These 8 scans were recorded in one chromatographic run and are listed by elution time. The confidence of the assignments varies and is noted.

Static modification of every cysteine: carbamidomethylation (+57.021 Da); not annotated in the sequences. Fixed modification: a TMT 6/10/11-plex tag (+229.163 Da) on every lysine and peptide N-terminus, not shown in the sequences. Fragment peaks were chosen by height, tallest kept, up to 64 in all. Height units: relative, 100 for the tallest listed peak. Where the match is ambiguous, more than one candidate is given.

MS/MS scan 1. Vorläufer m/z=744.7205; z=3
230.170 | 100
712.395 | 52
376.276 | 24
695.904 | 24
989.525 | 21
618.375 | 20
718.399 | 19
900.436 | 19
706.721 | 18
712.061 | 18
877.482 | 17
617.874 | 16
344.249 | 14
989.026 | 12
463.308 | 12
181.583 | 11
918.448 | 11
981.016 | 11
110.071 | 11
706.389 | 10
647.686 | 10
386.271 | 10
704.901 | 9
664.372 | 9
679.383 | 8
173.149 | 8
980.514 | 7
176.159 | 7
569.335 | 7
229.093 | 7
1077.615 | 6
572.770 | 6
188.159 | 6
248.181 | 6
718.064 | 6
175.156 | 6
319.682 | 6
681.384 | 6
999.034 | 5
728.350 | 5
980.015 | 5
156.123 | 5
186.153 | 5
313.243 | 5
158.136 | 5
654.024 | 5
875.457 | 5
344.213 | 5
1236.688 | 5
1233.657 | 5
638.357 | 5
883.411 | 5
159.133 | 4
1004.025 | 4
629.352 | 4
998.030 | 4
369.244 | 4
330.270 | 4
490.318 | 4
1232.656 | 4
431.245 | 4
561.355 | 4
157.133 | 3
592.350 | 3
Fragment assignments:
376.276: y1+
463.308: y2+
592.350: y3+
679.383: y4+
877.482: y6+
617.874: y7++
386.271: b1+
569.335: b3-H3PO4+
900.436: b6-H3PO4+
629.352: b7-H3PO4++
712.061: precursor-H3PO4+++
230.170: cleaved tag
618.375: y7++ isotope
What it could be:
#1 RNS[Phospho]SEDKPTSESK | 70%
#2 RNSS[Phospho]EDKPTSESK | 25%
Too few site-determining ions to place the modification firmly.

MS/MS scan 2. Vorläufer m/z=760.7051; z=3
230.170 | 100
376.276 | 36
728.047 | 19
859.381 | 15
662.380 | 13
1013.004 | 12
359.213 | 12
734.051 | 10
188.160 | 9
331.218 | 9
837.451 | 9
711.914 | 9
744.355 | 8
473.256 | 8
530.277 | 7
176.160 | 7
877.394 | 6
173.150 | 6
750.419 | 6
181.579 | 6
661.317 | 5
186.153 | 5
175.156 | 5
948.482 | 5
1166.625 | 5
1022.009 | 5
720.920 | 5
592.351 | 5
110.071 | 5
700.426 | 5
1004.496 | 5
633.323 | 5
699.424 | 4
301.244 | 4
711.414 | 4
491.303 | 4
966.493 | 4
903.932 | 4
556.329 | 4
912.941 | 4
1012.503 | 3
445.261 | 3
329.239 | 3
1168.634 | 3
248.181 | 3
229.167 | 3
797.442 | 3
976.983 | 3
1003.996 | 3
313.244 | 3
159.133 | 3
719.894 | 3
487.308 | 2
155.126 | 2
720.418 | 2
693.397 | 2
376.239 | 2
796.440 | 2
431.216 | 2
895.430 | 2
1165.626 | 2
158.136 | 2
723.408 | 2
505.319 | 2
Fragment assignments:
376.276: y1+
491.303: y2+
592.351: y3+
693.397: y4+
750.419: y5+
837.451: y6+
966.493: y7+
662.380: y8++
719.894: y9++
359.213: b1+
473.256: b2+
530.277: b3+
661.317: b4+
948.482: y7-H2O+
895.430: y12-H2O++
744.355: b5-H3PO4+
859.381: b6-H3PO4+
903.932: b13-H3PO4++
331.218: a1+
445.261: a2+
633.323: a4+
728.047: precursor-H3PO4+++
230.170: cleaved tag
What it could be:
#1 ENGMT[Phospho]DKESGTTDK | 99%
Monoisotopic mass: 2279.0961 Da | Error: -1.1 ppm | Residues whose order the peaks leave open: none

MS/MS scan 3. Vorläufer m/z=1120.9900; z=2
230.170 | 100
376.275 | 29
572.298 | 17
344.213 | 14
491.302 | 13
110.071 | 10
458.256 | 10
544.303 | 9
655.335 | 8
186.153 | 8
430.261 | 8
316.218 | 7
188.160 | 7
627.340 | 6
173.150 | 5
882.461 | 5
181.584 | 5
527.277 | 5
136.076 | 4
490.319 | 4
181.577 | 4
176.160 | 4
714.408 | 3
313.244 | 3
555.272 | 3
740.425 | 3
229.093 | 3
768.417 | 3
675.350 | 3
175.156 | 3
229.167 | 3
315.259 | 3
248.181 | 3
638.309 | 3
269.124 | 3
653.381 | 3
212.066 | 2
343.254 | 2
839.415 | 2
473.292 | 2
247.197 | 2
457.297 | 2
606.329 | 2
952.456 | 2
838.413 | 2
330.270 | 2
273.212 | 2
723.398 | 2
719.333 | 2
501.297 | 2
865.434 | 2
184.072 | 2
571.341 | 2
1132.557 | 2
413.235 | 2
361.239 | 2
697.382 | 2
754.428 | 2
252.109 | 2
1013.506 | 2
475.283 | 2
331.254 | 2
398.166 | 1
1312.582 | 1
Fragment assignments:
376.275: y1+
491.302: y2+
606.329: y3+
344.213: b1+
458.256: b2+
572.298: b3+
719.333: b4+
473.292: y2-H2O+
675.350: y4-H3PO4+
838.413: y5-H3PO4+
952.456: y6-H3PO4+
555.272: b3-NH3+
655.335: b4-CH4SO+
768.417: b5-CH4SO+
882.461: b6-CH4SO+
1013.506: b7-CH4SO+
316.218: a1+
430.261: a2+
544.303: a3+
136.076: immonium Y
230.170: cleaved tag
What it could be:
#1 NNNM[Oxidation]INMNNYS[Phospho]DDK | 99%
Monoisotopic mass: 2239.9645 Da | Error: +0.4 ppm | Residues whose order the peaks leave open: I5-S11

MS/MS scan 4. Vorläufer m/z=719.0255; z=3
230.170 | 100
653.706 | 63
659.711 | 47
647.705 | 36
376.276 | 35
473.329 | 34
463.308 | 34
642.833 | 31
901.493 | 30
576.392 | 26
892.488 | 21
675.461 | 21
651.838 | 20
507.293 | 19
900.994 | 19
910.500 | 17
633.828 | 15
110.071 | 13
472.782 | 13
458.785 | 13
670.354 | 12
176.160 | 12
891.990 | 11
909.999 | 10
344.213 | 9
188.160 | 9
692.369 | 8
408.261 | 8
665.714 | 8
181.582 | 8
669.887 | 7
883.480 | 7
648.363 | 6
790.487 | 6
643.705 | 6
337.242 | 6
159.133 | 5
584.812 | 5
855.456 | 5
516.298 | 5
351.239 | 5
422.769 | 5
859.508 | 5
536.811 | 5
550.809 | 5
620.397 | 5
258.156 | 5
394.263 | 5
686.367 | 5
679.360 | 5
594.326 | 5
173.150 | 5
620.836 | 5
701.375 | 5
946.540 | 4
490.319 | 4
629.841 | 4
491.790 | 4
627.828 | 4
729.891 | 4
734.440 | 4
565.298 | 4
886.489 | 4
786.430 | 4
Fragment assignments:
376.276: y1+
463.308: y2+
576.392: y3+
675.461: y4+
790.487: y5+
344.213: b1+
351.239: b2++
408.261: b3++
472.782: b4++
859.508: y6-H3PO4+
946.540: y7-H3PO4+
507.293: b5-H3PO4++
550.809: b6-H3PO4++
686.367: precursor-H3PO4+++
230.170: cleaved tag
What it could be:
#1 NKNES[Phospho]SS[Phospho]DVLSK | 90%
#2 NKNES[Phospho]S[Phospho]SDVLSK | 5%
Too few site-determining ions to place the modification firmly.
Monoisotopic mass: 2154.0579 Da | Error: -1.5 ppm | Residues whose order the peaks leave open: S5-S7

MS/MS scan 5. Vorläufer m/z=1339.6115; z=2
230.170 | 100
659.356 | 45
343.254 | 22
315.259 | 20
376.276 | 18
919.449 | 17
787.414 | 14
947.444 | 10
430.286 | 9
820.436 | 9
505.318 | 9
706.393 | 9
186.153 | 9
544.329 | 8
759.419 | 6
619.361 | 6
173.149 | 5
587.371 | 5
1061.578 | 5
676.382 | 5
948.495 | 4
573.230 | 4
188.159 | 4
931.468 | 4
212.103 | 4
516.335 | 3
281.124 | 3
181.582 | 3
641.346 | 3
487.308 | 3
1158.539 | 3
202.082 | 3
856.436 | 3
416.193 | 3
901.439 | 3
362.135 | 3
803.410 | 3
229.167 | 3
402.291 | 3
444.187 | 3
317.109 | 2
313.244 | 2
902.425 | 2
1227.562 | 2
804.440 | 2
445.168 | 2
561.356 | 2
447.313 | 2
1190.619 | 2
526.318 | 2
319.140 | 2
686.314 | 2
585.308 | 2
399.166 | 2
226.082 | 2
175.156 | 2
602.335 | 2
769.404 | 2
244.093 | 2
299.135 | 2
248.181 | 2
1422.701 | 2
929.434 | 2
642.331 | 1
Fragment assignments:
376.276: y1+
505.318: y2+
619.361: y3+
706.393: y4+
820.436: y5+
948.495: y6+
1061.578: y7+
1190.619: y8+
343.254: b1+
430.286: b2+
544.329: b3+
659.356: b4+
787.414: b5+
947.444: b6+
1158.539: b8+
487.308: y2-H2O+
602.335: y3-NH3+
803.410: y5-NH3+
931.468: y6-NH3+
1422.701: y10-H3PO4+
526.318: b3-H2O+
641.346: b4-H2O+
642.331: b4-NH3+
769.404: b5-H2O+
929.434: b6-H2O+
1227.562: b9-H3PO4+
315.259: a1+
402.291: a2+
516.335: a3+
759.419: a5+
919.449: a6+
202.082: internal SN
212.103: internal PN
244.093: internal DQ
317.109: internal SND
444.187: internal QNSN
445.168: internal SNDQ
230.170: cleaved tag
What it could be:
#1 ISNDQCPNS[Phospho]YELQNSNEK | 95%
Monoisotopic mass: 2677.2097 Da | Error: -0.5 ppm | Residues whose order the peaks leave open: P7-N8, S9-Y10

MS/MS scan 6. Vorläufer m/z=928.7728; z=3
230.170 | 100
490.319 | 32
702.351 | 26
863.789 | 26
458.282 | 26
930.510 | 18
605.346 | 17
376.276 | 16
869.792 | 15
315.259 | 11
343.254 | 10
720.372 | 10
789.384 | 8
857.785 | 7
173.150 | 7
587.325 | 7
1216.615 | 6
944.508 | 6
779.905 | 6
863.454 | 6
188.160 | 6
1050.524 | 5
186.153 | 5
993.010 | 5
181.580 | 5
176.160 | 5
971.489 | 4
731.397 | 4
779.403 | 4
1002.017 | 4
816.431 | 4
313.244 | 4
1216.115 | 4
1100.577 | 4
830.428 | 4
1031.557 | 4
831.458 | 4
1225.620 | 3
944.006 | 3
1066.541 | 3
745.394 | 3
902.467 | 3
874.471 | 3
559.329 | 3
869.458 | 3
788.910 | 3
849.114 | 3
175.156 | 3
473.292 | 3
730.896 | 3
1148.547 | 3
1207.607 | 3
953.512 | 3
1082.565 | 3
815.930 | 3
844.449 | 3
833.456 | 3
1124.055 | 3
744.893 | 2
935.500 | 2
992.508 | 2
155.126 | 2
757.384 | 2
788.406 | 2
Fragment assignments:
376.276: y1+
490.319: y2+
605.346: y3+
720.372: y4+
833.456: y5+
930.510: y6+
1031.557: y7+
343.254: b1+
458.282: b2+
587.325: b3+
702.351: b4+
789.384: b5+
902.467: b6+
473.292: y2-NH3+
816.431: y5-NH3+
1100.577: y8-H3PO4+
971.489: b7-H3PO4+
744.893: b9-H3PO4++
315.259: a1+
559.329: a3+
874.471: a6+
230.170: cleaved tag
745.394: b9-H3PO4++ isotope
What it could be:
#1 IDEDSLS[Phospho]CKS[Phospho]TPIDDNK | 55%
#2 IDEDSLS[Phospho]CKST[Phospho]PIDDNK | 40%
Too few site-determining ions to place the modification firmly.

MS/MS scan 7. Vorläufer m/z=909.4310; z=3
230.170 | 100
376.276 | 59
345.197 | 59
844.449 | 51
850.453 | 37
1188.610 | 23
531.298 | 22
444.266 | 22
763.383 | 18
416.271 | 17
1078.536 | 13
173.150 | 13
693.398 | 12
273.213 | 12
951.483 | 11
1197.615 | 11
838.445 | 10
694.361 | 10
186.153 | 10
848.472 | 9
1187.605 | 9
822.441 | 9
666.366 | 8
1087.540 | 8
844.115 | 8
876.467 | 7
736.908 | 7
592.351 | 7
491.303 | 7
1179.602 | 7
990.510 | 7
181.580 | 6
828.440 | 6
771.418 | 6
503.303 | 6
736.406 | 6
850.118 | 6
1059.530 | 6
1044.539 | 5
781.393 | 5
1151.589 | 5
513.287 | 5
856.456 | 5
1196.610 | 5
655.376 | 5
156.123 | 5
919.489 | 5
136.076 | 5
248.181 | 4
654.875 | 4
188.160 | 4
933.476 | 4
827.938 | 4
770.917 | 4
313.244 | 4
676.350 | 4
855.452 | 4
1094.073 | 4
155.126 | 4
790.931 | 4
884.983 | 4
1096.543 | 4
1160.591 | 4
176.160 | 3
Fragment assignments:
376.276: y1+
491.303: y2+
592.351: y3+
693.398: y4+
822.441: y5+
951.483: y6+
654.875: y7++
736.406: y8++
933.476: y11++
345.197: b1+
444.266: b2+
531.298: b3+
694.361: b4+
770.917: y9-H3PO4++
827.938: y10-H3PO4++
513.287: b3-H2O+
676.350: b4-H2O+
763.383: b5-H3PO4+
876.467: b6-H3PO4+
990.510: b7-H3PO4+
416.271: a2+
503.303: a3+
666.366: a4+
136.076: immonium Y
230.170: cleaved tag
655.376: y7++ isotope
736.908: y8++ isotope
771.418: y9-H3PO4++ isotope
828.440: y10-H3PO4++ isotope
What it could be:
#1 DVSYS[Phospho]INS[Phospho]YKEETTDK | 99%
Monoisotopic mass: 2725.2745 Da | Error: -1.2 ppm | Residues whose order the peaks leave open: I6-S8

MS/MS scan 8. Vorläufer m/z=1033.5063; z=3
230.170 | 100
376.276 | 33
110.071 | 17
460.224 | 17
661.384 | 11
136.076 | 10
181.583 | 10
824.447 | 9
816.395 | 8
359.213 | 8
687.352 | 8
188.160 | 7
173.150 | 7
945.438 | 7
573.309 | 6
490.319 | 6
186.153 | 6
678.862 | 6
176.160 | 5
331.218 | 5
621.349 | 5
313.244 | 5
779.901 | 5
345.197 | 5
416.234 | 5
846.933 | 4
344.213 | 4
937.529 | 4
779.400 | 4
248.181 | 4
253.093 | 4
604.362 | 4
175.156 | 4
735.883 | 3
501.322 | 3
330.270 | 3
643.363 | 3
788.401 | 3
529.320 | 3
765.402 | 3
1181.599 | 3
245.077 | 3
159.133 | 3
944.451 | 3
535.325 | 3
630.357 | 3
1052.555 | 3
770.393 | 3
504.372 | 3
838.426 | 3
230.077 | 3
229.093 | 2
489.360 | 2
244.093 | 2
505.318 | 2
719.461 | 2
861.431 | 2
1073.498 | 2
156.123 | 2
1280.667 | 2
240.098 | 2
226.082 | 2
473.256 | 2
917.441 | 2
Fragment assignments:
376.276: y1+
490.319: y2+
604.362: y3+
661.384: y4+
824.447: y5+
937.529: y6+
1052.555: y7+
1181.599: y8+
1280.667: y9+
359.213: b1+
416.234: b2+
529.320: b3+
643.363: b4+
535.325: b6-H3PO4++
621.349: b8-H3PO4++
678.862: b9-H3PO4++
735.883: b10-H3PO4++
779.400: b11-H3PO4++
331.218: a1+
501.322: a3+
136.076: immonium Y
230.170: cleaved tag
779.901: b11-H3PO4++ isotope
What it could be:
#1 EGLNKS[Phospho]GDDNSYVEDIYGNNK | 99%
Monoisotopic mass: 3097.4850 Da | Error: +3.9 ppm | Residues whose order the peaks leave open: K5-Y12

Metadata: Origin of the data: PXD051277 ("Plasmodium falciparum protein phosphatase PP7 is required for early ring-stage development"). The biological material was derived from Plasmodium falciparum 3D7. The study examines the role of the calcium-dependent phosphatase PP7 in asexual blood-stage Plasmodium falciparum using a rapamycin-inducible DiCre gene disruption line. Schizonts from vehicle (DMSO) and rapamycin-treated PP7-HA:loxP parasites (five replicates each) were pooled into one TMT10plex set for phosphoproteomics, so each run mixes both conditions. Digest: trypsin. Instrument used: Orbitrap Eclipse. Fragmentation used: HCD.